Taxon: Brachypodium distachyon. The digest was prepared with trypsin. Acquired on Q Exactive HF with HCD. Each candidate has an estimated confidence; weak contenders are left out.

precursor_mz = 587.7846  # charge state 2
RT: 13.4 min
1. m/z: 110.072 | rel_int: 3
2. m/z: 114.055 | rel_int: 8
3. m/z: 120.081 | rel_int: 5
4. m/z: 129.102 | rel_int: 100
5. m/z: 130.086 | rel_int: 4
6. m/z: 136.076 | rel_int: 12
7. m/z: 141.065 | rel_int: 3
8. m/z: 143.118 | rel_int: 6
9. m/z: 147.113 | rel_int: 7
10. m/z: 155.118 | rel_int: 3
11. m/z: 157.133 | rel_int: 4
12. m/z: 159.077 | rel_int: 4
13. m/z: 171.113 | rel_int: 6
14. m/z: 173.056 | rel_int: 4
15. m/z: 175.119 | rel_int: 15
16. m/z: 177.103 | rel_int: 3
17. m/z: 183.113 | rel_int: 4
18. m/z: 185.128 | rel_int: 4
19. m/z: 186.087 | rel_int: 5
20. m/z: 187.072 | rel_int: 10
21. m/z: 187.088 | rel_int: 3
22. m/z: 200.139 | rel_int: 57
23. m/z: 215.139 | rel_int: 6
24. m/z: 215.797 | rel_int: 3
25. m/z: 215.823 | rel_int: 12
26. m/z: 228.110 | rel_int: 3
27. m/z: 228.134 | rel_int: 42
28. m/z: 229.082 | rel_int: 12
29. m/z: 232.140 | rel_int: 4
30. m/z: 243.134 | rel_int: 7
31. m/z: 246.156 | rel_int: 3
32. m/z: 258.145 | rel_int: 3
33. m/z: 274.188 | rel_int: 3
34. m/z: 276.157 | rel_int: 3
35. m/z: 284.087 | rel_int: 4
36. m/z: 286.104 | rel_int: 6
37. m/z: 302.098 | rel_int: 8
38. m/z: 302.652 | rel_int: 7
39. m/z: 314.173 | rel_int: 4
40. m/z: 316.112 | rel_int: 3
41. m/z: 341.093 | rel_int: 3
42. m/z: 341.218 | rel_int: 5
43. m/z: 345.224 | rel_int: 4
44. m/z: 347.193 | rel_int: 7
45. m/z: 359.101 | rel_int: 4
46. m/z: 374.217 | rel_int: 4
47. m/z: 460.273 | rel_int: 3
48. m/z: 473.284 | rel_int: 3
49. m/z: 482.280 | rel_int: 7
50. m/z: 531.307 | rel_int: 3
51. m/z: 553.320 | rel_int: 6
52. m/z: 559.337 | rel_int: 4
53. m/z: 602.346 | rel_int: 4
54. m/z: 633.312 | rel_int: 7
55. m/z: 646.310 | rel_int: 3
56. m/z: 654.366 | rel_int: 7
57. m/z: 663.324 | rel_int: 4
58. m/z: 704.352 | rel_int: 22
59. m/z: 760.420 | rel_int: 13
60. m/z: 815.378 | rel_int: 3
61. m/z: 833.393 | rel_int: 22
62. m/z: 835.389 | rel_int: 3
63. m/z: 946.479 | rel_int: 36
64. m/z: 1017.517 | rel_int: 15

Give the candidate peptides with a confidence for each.
(ac)-ADGEGTAALAEK
Reliability: near certain, 99%

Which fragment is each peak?
114.055,b1
129.102,y1-H2O
130.086,y1-NH3
147.113,y1
229.082,b2
258.145,y2-H2O
276.157,y2
286.104,b3
347.193,y3
460.273,y4
531.307,y5
602.346,y6
760.420,y8
946.479,y10